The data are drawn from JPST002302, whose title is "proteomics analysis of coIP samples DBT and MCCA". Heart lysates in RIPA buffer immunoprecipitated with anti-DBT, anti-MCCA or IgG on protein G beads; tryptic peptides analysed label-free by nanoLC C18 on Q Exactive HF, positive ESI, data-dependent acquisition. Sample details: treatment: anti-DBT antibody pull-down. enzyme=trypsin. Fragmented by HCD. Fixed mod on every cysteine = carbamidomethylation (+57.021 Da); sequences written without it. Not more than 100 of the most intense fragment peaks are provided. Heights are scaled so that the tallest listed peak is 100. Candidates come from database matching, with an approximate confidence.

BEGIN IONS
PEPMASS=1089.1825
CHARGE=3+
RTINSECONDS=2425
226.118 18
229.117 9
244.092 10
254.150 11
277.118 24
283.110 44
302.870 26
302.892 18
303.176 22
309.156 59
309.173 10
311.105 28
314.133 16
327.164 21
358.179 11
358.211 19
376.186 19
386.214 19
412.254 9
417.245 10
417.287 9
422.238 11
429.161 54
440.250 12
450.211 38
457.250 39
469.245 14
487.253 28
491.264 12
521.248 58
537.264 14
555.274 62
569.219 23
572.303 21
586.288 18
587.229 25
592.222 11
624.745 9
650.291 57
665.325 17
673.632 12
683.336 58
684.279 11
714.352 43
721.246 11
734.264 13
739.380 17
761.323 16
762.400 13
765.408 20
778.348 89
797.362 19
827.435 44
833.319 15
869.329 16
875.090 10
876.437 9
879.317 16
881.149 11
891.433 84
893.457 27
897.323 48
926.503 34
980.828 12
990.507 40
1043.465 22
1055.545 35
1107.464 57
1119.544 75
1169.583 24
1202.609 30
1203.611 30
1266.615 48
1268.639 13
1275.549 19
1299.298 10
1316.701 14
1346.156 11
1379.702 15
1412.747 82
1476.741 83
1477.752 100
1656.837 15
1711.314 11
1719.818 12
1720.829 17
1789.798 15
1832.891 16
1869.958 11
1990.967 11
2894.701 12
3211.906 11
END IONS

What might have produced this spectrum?
M[Oxidation]YPTDDSAPLPAGTLDQPLFEVIQEAM[Oxidation]QR
Posterior probability: 0.99
Also possible: none

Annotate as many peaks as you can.
1477.752 y12 isotope | 778.348 y6 | 891.433 y7 | 1476.741 y12 | 1412.747 y12-CH4SO | 1119.544 y9 | 555.274 internal PAGTLD | 521.248 y4 | 650.291 y5 | 1107.464 b10 | 429.161 internal PTDD | 1266.615 y10 | 897.323 b8 | 827.435 y7-CH4SO | 283.110 a2 | 714.352 y6-CH4SO | 990.507 y8 | 457.250 y4-CH4SO | 450.211 y3 | 1055.545 y9-CH4SO | 926.503 y8-CH4SO | 1203.611 y10-CH4SO isotope | 1202.609 y10-CH4SO | 487.253 internal PLFE | 311.105 b2 | 587.229 internal PTDDSA | 303.176 y2 | 1043.465 b10-CH4SO | 327.164 internal PAGT | 1275.549 b12 | 358.211 internal PLF | 386.214 y3-CH4SO | 376.186 internal FEV | 586.288 y5-CH4SO | 226.118 internal PAG | 1720.829 y14 isotope | 879.317 b8-H2O | 314.133 internal PTD | 761.323 y6-NH3 | 869.329 a8 | 1379.702 y11 | 1789.798 b17 | 440.250 internal PAGTL | 1719.818 y14 | 721.246 b6-H2O | 1990.967 y17 | 1869.958 y16-CH4SO

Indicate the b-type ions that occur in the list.
b2, b8, b10, b12 and b17.

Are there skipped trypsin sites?
None present.